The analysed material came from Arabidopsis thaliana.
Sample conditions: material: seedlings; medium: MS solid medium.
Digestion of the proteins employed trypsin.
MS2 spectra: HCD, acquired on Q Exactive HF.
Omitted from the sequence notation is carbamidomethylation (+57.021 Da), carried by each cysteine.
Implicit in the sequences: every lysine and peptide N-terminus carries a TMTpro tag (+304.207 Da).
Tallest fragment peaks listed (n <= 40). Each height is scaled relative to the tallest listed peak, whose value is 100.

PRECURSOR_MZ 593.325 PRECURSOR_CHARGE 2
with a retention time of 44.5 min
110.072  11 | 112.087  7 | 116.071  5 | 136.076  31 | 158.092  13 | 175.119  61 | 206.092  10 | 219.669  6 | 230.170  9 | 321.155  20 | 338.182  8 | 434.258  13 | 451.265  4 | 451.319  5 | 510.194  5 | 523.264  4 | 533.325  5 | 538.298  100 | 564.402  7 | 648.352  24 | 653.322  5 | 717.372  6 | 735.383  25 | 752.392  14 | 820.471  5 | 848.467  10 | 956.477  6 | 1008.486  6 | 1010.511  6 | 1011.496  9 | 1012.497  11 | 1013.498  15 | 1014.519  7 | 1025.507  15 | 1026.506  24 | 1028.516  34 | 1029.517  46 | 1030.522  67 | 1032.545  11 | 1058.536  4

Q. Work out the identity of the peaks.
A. y1 +R at 175.119, y2 +Y at 338.182, y3 +L at 451.265, y4 +S at 538.298, y5 +D at 653.322, y6 +V at 752.392, b1 +E at 434.258, b2 +V at 533.325, b3 +D at 648.352, b4 +S at 735.383, b5 +L at 848.467, y1-NH3 at 158.092, y2-NH3 at 321.155, b4-H2O at 717.372, a5 at 820.471, immonium R-NH3 at 112.087, immonium Y at 136.076

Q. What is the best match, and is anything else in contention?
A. EVDSLYR
Confidence: 0.99

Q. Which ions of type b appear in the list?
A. b1, b2, b3, b4 and b5.

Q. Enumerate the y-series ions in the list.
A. y1, y2, y3, y4, y5 and y6.

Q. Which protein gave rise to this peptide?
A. Hydroxymethylglutaryl-CoA synthase (HMGS, P54873), residues 439 to 445; number of other genes with the same peptide: 1.